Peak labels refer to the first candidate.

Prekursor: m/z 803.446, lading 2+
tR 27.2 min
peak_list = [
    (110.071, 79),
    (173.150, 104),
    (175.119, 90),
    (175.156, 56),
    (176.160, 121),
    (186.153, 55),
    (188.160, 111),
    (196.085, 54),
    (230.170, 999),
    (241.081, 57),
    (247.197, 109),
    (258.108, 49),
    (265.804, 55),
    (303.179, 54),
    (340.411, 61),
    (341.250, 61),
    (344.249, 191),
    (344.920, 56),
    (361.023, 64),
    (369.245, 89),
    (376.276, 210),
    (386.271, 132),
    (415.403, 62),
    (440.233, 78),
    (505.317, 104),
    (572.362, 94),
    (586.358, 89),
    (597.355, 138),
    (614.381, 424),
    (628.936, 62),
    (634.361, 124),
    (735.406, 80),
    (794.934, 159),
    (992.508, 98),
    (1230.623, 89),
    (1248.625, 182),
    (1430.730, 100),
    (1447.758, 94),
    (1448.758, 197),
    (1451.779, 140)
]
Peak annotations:
mz,ion
376.276,y1 +K(+229.16)
505.317,y2 +E
634.361,y3 +E
735.406,y4 +T
992.508,y6 +QE
386.271,b1 +(+229.16)-R
614.381,b3 +LD
1230.623,b8
597.355,b3-NH3
794.934,p-NH3²⁺
230.170,cleaved tag
Peptide: (+229.16)-RLDQETEEK(+229.16) (confidence 0.99)
PTMs: a TMT 6/10/11-plex tag on the N-terminus and a TMT 6/10/11-plex tag on K9
Monoisotopic mass: 1604.8775 Da
Explained intensity: 49%
Cleavages seen: 6 of 8
Measured neutral mass: 1604.877 Da
Order taken from the database: L2-D3, Q4-E5

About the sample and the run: Sample origin: Lathyrus oleraceus subsp. oleraceus. The digesting enzyme was trypsin. Fragment spectra were generated by HCD and measured on Q Exactive.